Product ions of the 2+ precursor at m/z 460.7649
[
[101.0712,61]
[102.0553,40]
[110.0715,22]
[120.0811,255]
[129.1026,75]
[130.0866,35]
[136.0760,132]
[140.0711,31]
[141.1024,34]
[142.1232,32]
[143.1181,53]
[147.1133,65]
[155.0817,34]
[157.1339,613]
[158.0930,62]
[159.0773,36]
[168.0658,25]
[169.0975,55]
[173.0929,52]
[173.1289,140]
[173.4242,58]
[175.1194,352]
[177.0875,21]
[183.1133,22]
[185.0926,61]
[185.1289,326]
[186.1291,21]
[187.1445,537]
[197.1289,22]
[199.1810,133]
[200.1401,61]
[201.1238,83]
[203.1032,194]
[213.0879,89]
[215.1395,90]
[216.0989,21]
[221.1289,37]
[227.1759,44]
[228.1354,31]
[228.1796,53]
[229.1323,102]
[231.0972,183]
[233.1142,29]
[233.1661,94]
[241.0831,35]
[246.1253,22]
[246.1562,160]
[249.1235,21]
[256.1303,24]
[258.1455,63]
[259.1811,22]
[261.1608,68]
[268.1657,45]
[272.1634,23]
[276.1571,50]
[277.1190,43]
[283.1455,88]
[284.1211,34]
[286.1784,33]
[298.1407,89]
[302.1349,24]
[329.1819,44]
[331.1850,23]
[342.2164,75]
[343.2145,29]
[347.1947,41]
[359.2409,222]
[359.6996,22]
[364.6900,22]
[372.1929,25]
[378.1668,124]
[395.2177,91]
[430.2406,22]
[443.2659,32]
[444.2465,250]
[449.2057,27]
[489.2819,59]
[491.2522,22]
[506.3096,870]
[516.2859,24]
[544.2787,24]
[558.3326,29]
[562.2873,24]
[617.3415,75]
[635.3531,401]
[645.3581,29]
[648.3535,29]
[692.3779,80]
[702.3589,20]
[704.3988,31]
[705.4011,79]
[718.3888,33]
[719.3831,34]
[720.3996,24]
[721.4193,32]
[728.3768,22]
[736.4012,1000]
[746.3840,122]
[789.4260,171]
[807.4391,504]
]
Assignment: LATEFLAR (prob. 0.99)
Theoretical neutral mass: 919.5127 Da | Intensity explained: 64% | Bonds covered: 7 of 7
Assignments: 102.06 Imm-E | 120.08 Imm-F | 155.08 internal-AT-H2O | 157.13 a2 | 158.09 y1-NH3 | 173.09 internal-AT | 175.12 y1 | 185.13 b2 | 203.10 internal-TE-CO | 213.09 internal-TE-H2O | 229.13 y2-NH3 | 231.10 internal-TE | 233.17 internal-FL-CO | 246.16 y2 | 249.12 internal-EF-CO | 261.16 internal-FL | 268.17 b3-H2O | 277.12 internal-EF | 286.18 b3 | 302.13 internal-ATE | 342.22 y3-NH3 | 359.24 y3 | 359.70 y6-H2O++ | 378.17 internal-TEF | 395.22 y7-H2O++ | 449.21 internal-ATEF | 489.28 y4-NH3 | 491.25 internal-TEFL | 506.31 y4 | 544.28 b5-H2O | 562.29 b5 | 617.34 y5-H2O | 635.35 y5 | 718.39 y6-H2O | 736.40 y6 | 789.43 y7-H2O | 807.44 y7

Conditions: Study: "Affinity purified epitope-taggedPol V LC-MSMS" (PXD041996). Source species: Arabidopsis thaliana. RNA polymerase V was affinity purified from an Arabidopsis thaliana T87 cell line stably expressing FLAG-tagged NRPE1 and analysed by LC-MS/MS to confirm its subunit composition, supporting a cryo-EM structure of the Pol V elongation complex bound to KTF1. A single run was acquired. The sample: strain: T87 cell line; material: cultured cells; genotype: stably expressing 3xFLAG-10xHis-NRPE1 and GFP; extract: anti-FLAG affinity purified Pol V complex; medium: JPL3 medium. Protease for the digest: trypsin. Which instrument and fragmentation? Q Exactive and HCD.